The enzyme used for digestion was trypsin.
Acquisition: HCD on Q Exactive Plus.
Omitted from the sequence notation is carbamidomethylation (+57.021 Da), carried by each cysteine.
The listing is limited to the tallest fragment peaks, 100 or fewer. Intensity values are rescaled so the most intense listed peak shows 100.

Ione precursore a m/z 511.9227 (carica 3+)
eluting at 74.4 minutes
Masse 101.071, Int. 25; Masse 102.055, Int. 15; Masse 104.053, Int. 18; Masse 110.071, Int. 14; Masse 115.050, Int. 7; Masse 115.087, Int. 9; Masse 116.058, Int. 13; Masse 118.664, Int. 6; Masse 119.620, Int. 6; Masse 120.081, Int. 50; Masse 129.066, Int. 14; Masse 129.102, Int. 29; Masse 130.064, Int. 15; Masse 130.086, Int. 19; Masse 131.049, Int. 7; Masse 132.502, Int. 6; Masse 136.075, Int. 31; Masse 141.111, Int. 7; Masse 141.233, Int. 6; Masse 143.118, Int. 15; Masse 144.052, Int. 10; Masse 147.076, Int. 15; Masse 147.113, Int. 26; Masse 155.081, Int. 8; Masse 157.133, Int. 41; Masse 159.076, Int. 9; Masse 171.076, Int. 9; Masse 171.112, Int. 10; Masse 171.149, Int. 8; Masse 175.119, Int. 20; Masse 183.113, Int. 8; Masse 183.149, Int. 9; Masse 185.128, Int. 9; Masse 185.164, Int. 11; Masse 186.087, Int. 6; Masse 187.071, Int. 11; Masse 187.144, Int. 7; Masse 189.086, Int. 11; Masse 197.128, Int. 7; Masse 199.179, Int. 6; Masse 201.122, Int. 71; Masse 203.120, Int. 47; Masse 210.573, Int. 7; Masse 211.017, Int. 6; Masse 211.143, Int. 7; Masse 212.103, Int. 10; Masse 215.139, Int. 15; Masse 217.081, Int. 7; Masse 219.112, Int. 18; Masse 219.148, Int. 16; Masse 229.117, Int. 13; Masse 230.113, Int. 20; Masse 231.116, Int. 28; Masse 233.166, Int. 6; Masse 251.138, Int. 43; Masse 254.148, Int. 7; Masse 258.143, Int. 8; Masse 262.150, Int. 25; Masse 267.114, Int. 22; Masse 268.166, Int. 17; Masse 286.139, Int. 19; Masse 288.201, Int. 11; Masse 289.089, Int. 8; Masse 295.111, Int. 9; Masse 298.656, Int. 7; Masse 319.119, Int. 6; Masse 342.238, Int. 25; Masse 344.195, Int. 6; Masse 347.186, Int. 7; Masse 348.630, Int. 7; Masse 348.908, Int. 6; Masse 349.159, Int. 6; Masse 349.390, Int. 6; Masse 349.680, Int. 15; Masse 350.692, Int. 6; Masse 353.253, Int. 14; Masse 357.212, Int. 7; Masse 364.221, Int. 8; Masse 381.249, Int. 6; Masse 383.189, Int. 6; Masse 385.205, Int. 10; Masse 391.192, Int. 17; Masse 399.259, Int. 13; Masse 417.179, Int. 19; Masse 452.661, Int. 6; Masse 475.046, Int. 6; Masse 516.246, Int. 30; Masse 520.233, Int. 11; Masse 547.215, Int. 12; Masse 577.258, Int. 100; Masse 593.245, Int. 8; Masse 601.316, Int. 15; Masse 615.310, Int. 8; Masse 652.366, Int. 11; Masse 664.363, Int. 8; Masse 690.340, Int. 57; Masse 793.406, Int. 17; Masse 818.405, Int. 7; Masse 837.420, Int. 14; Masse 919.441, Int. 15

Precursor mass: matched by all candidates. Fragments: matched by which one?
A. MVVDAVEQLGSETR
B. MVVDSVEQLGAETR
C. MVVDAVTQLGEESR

C, which is MVVDAVTQLGEESR. A count of matched b and y ions gives 5 for A, 2 for B and 11 for C.

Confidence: confident, 99%
Peak annotations: 175.119 y1 +R, 262.150 y2 +S, 391.192 y3 +E, 520.233 y4 +E, 577.258 y5 +G, 690.340 y6 +L, 818.405 y7 +Q, 919.441 y8 +T, 231.116 b2 +MV, 516.246 b5 +VDA, 615.310 b6 +V, 203.120 a2, 286.139 internal VDA, 385.205 internal VVDA, 101.071 imm Q, 102.055 imm E, 104.053 imm M